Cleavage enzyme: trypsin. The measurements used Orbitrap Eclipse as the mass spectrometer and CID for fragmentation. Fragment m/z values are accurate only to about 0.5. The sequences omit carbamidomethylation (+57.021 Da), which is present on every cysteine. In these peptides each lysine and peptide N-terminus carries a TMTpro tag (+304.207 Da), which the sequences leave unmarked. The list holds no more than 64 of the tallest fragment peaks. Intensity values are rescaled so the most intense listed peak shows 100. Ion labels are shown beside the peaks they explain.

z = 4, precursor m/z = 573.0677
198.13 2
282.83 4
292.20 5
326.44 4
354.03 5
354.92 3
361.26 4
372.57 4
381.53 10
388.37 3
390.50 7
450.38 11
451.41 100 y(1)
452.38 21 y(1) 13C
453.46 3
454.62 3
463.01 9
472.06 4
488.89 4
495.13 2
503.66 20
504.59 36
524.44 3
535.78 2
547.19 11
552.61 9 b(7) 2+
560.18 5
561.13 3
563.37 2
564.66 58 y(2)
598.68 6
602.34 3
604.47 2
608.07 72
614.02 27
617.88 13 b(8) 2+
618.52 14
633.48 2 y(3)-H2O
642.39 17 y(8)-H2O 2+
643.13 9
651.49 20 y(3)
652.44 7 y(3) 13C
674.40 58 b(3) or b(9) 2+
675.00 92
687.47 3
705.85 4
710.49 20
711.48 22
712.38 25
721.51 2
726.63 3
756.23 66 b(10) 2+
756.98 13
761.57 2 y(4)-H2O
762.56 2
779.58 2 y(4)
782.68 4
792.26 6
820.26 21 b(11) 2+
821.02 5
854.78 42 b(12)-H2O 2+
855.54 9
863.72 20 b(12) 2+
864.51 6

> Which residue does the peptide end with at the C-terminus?
Lysine, K.

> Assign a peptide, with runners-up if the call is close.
{"RNVEGQDMLYQSLK": "99%"}

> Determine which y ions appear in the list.
y1, y2, y3 and y4.

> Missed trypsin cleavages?
Number missed: 1, directly after R1.

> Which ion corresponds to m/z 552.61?
The peak at m/z 552.61 is the ion b(7) 2+, which here means the first 7 residues (RNVEGQD), charge 2+.

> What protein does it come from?
AP-1 complex subunit beta-1 (AP1B1, Q10567), residues 888 to 901 (not unique: other genes encoding it, 1).